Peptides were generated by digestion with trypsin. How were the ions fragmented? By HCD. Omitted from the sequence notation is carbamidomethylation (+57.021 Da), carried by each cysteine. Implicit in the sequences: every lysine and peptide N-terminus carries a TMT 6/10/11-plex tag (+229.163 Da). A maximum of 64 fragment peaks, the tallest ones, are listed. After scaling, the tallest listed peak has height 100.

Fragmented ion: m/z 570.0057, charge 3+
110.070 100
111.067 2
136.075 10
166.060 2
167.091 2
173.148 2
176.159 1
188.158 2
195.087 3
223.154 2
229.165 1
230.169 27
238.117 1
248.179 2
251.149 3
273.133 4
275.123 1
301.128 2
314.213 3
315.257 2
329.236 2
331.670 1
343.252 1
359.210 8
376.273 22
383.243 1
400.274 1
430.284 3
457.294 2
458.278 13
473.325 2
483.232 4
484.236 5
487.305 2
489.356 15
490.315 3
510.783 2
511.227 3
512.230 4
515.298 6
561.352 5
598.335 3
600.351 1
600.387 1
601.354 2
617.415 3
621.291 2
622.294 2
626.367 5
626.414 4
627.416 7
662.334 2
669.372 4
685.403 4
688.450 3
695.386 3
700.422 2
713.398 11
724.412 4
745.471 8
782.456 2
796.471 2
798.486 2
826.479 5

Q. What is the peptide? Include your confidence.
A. EVPASLHGAQLK
Probability: 0.99

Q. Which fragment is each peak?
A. y1+ +K 376.273, y2+ +L 489.356, y3+ +Q 617.415, y4+ +A 688.450, y5+ +G 745.471, b1+ +E 359.210, b2+ +V 458.278, b4+ +PA 626.367, b5+ +S 713.398, b6+ +L 826.479, b8++ +HG 510.783, y3-NH3+ 600.387, b5-H2O+ 695.386, a2+ 430.284, a5+ 685.403, a6+ 798.486, internal HG-CO 167.091, internal HG 195.087, internal LH-CO 223.154, internal LH 251.149, Imm-H 110.070, tag ion 230.169

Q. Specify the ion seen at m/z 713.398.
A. The peak at m/z 713.398 belongs to b5+, i.e. the first 5 residues (EVPAS), charge 1+.

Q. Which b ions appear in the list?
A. b1, b2, b4, b5, b6 and b8.

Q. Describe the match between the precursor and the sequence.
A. Calculated m/z 570.0101 implies an error of -7.7 ppm.